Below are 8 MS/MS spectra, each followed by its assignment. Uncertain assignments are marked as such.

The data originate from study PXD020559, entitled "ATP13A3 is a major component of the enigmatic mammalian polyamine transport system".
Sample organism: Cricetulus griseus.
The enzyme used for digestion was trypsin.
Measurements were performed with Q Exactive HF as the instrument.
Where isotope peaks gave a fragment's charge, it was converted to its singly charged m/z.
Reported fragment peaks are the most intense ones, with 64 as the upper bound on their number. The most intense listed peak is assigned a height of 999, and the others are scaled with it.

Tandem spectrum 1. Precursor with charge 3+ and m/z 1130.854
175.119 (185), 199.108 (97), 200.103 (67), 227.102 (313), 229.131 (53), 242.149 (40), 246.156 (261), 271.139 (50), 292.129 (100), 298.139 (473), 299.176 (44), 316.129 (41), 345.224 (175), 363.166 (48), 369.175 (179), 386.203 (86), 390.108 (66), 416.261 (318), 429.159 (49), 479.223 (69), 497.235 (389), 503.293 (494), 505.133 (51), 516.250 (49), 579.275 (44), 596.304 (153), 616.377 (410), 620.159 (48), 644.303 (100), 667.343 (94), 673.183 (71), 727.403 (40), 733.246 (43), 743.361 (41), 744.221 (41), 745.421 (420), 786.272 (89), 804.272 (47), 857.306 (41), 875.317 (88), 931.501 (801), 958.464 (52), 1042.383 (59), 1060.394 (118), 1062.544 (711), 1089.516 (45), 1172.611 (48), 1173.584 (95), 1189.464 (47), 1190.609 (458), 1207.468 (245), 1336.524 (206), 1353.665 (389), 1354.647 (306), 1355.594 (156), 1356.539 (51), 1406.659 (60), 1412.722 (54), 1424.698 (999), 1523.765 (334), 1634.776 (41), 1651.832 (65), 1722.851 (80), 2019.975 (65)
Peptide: LC[Carbamidomethyl]GGDDDAAGQFFP[Oxidation]EAAQVAYQMWELSAVAR isolated at M+1
Reliability: 0.99
Monoisotopic mass: 3388.5129 Da; Protein: Annexin (Anxa6, A0A8C2LS71)
Matched peaks:
175.119,y1
200.103,AQ internal
229.131,y2-NH3
242.149,AVA internal
246.156,y2
271.139,AAQ internal
292.129,YQ internal
316.129,WE internal
345.224,y3
363.166,AYQ internal
390.108,C[Carbamidomethyl]GGD internal
416.261,y4
503.293,y5
616.377,y6
727.403,y7-H2O
733.246,b7
745.421,y7
786.272,b8-H2O
804.272,b8
857.306,b9-H2O
875.317,b9
931.501,y8
1042.383,b11-H2O
1060.394,b11
1062.544,y9
1173.584,y10-NH3
1189.464,b12-H2O
1190.609,y10
1207.468,b12
1336.524,b13-H2O
1353.665,y11
1424.698,y12
1523.765,y13
1651.832,y14
1722.851,y15

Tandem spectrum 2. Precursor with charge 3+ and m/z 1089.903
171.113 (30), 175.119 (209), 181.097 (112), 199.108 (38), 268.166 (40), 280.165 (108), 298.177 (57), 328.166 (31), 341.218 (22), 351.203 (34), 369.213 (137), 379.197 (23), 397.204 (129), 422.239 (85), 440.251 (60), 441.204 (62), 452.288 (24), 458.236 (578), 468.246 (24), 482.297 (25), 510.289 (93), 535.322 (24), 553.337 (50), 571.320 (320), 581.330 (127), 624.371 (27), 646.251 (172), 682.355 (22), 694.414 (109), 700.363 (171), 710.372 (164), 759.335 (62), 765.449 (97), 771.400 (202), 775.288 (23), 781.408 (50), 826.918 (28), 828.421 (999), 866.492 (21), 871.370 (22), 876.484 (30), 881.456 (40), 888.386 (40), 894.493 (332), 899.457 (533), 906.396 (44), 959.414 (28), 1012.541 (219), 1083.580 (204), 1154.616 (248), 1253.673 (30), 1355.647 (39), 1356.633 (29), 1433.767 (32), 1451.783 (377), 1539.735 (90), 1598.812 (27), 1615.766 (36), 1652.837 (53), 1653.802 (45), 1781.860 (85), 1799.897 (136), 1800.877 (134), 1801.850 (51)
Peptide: LAPGLEIAEPTSNM[Oxidation]DLFPTVAALAGAELPADR isolated at M+1
Reliability: 0.80
Alternatives: LAPGLEIAEPTSN[Deamidated]M[Oxidation]DLFPTVAALAGAELPADR [0.05]
Protein: Steryl-sulfatase (LOC113838854, A0A9J7K1Z7)
Matched peaks for the first candidate:
171.113,GL internal
175.119,y1
181.097,y3^2
199.108,PT internal
268.166,PGL internal
280.165,PTV-H2O internal
298.177,PTV internal
369.213,PTVA internal
440.251,PTVAA internal
452.288,b5
458.236,y4
510.289,PGLEI internal
553.337,a6
571.320,y5
581.330,b6
682.355,y6-H2O
694.414,b7
700.363,y6
765.449,b8
771.400,y7
828.421,y8
876.484,b9-H2O
881.456,y9-H2O
894.493,b9
899.457,y9
1012.541,y10
1083.580,y11
1154.616,y12
1433.767,y15-H2O
1451.783,y15

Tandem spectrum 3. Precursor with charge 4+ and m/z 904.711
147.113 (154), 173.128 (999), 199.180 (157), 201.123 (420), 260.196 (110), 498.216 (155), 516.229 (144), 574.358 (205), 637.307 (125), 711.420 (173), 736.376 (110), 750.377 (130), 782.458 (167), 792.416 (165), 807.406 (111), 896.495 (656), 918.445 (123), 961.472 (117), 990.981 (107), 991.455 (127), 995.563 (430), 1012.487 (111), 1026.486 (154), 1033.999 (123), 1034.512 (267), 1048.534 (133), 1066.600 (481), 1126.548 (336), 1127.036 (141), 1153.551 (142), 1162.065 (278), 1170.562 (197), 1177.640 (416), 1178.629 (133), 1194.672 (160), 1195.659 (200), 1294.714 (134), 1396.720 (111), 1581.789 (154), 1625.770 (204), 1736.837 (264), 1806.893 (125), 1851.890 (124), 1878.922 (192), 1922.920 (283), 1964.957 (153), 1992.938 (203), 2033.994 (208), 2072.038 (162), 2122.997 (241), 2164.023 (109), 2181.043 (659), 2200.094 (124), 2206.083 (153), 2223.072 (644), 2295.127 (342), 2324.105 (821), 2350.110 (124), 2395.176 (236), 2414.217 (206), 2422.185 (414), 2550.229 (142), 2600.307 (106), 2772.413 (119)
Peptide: none found

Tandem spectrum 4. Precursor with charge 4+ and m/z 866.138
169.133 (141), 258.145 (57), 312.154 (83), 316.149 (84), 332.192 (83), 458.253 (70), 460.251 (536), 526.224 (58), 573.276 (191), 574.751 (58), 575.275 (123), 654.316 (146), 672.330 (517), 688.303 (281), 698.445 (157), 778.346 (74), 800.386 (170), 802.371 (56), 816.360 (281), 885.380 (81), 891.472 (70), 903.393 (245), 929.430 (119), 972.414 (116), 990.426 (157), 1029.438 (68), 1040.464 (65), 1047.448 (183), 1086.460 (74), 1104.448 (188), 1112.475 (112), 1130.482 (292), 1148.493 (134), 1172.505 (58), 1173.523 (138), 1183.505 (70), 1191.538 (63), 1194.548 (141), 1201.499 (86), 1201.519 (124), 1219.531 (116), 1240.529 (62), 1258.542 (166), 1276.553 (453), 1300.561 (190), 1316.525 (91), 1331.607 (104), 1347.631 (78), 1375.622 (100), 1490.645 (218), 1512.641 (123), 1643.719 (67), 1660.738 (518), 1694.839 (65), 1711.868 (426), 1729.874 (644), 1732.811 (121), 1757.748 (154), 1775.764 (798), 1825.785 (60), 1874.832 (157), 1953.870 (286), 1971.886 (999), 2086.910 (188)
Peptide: RGPFDDQSSGTAGVDPVNGNSAHHQEGAPN[Deamidated]GAGQK isolated at M+1
Reliability: 0.90
Monoisotopic mass: 3459.5424 Da
Matched peaks:
258.145,y2-NH3
312.154,VDP internal
332.192,y3
458.253,b4
460.251,y5
526.224,PN[Deamidated]GAGQ internal
573.276,b5
574.751,b11^2
575.275,y6
672.330,y7
688.303,b6
800.386,y9
816.360,b7
885.380,b8-H2O
903.393,b8
929.430,y10
972.414,b9-H2O
990.426,b9
1029.438,b10-H2O
1040.464,y11-NH3
1047.448,b10
1130.482,b11-H2O
1148.493,b11
1191.538,a12
1194.548,y12
1201.519,b12-H2O
1219.531,b12
1258.542,b13-H2O
1276.553,b13
1331.607,y13
1347.631,a14
1375.622,b14
1490.645,b15
1643.719,y17-NH3
1660.738,y17
1757.748,y18-NH3
1953.870,b20-H2O
1971.886,b20

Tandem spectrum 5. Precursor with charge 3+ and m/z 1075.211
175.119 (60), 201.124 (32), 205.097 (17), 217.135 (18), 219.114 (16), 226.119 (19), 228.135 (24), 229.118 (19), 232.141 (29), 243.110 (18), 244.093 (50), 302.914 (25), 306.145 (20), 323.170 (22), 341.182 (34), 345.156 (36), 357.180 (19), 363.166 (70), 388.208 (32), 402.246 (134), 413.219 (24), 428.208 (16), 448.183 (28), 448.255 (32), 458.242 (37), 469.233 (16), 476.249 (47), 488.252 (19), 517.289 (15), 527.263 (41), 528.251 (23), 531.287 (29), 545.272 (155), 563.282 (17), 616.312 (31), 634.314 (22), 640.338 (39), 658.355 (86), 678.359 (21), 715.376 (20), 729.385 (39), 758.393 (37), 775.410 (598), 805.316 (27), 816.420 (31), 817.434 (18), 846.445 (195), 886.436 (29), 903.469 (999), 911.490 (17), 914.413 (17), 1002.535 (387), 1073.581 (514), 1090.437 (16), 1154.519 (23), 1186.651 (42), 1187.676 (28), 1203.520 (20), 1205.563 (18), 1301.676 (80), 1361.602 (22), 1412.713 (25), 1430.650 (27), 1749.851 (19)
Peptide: SAFGISIASIGDINQDGFQDIAVGAPFEGLGR isolated at M+1
Reliability: 0.95
Monoisotopic mass: 3221.5993 Da; Protein: Integrin alpha 3 (Itga3, A0A8C2MSN1)
Matched peaks:
175.119,y1
201.124,IS internal
205.097,FG internal
219.114,AF internal
226.119,GAP internal
228.135,IN internal
229.118,DI internal
232.141,y2
243.110,NQ internal
244.093,QD internal
306.145,b3
345.156,b4-H2O
357.180,QDI internal
363.166,b4
388.208,y7^2
402.246,y4
448.183,QDGF internal
448.255,a5
458.242,b5-H2O
476.249,b5
531.287,y5
545.272,b6-H2O
563.282,b6
658.355,b7-H2O
678.359,y6
715.376,y14^2
729.385,b8-H2O
758.393,y7-NH3
775.410,y7
816.420,b9-H2O
846.445,y8
886.436,y9-NH3
903.469,y9
1002.535,y10
1073.581,y11
1186.651,y12
1301.676,y13
1412.713,y14-NH3

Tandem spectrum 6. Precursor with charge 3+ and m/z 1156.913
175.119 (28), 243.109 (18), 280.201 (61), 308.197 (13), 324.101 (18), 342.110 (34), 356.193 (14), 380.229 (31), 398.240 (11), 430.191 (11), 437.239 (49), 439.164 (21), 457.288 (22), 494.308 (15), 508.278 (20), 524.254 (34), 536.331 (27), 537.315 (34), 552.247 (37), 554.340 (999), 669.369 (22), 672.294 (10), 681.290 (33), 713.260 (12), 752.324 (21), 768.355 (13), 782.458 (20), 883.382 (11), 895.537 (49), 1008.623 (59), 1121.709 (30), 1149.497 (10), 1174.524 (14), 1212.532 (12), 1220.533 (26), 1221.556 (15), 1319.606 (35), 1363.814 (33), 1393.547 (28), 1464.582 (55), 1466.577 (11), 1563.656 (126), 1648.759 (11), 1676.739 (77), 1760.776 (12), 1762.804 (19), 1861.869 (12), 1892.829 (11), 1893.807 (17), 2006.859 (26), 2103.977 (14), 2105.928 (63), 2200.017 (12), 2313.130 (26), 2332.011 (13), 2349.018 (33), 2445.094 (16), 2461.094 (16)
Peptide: C[Pyro-carbamidomethyl]TPPIEASQC[Carbamidomethyl]HEAVLTDNVNQLLLLDPPGKR
Reliability: 0.70
Matched peaks:
175.119,y1
243.109,NQ internal
308.197,PPI internal
324.101,b3-H2O
342.110,b3
356.193,NQL internal
380.229,PPGK internal
430.191,TDNV internal
437.239,PPIE internal
439.164,b4
457.288,y4
508.278,PPIEA internal
524.254,a5
537.315,y5-NH3
552.247,b5
554.340,y5
669.369,y6
681.290,b6
752.324,b7
782.458,y7
895.537,y8
1008.623,y9
1121.709,y10
1174.524,b21^2
1363.814,y12
1393.547,b12
1464.582,b13
1563.656,b14
1676.739,b15
1760.776,b16-NH3
1892.829,b17
2006.859,b18
2105.928,b19
2461.094,b22

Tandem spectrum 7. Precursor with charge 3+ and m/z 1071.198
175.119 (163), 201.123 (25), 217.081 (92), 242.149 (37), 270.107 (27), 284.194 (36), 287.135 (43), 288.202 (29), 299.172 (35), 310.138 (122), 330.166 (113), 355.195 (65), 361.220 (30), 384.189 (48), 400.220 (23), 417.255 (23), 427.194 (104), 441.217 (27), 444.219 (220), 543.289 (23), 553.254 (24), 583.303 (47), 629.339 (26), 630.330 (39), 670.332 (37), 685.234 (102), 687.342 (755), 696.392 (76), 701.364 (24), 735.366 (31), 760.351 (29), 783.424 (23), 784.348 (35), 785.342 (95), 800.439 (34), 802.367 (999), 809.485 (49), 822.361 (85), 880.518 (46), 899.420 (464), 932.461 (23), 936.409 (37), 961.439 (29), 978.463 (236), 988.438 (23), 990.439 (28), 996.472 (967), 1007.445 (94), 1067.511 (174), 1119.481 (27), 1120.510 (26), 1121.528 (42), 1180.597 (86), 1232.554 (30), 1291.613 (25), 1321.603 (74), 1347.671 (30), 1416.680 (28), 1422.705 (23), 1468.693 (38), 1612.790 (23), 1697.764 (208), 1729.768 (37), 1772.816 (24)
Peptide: GILSQAMVMC[Carbamidomethyl]ASSPEKVEILAPPN[Deamidated]GSVPGDR
Reliability: 0.90
Monoisotopic mass: 3210.5723 Da
Matched peaks:
175.119,y1
201.123,LS internal
270.107,PN[Deamidated]G internal
284.194,b3
287.135,SQA internal
310.138,PPN[Deamidated] internal
355.195,PEK internal
400.220,LSQA internal
427.194,y4-NH3
444.219,y4
543.289,y5
687.342,y7
696.392,PEKVEI internal
701.364,b7
784.348,y8-H2O
785.342,y8-NH3
800.439,b8
802.367,y8
899.420,y9
978.463,y10-H2O
996.472,y10
1067.511,y11
1180.597,y12
1232.554,b12-NH3
1422.705,y14
1772.816,b17-NH3

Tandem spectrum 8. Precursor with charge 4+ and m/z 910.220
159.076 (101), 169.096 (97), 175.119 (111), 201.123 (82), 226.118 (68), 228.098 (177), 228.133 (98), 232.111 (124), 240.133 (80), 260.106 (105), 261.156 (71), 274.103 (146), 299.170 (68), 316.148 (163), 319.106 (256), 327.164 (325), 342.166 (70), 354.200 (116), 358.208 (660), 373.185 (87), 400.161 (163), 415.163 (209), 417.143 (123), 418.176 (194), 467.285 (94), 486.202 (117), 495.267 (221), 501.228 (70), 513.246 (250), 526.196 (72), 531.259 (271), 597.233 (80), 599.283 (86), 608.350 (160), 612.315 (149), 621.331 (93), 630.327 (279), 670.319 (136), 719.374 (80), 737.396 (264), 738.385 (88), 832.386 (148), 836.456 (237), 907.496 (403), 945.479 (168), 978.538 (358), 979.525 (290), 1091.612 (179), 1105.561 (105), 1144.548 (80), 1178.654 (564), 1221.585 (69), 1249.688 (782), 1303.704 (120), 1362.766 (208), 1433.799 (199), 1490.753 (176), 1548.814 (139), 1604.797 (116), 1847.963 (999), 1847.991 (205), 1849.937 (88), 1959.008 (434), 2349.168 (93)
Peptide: SAC[Carbamidomethyl]VLVSDILGSATGDVQPAM[Oxidation]DAIASLAAVELHPGGK isolated at M+1
Reliability: 0.90
Monoisotopic mass: 3635.8175 Da
Matched peaks:
159.076,b2
169.096,PA internal
201.123,SL internal
226.118,QP internal
228.133,VQ internal
232.111,C[Carbamidomethyl]V-CO internal
260.106,C[Carbamidomethyl]V internal
261.156,y3
274.103,TGD internal
316.148,SDI internal
319.106,b3
358.208,y4
400.161,b4-H2O
418.176,b4
495.267,y5
513.246,b5-H2O
531.259,b5
608.350,y6
612.315,b6-H2O
630.327,b6
719.374,y7-H2O
737.396,y7
832.386,b8
836.456,y8
907.496,y9
945.479,b9
978.538,y10
1091.612,y11
1178.654,y12
1249.688,y13
1362.766,y14
1433.799,y15
1548.814,y16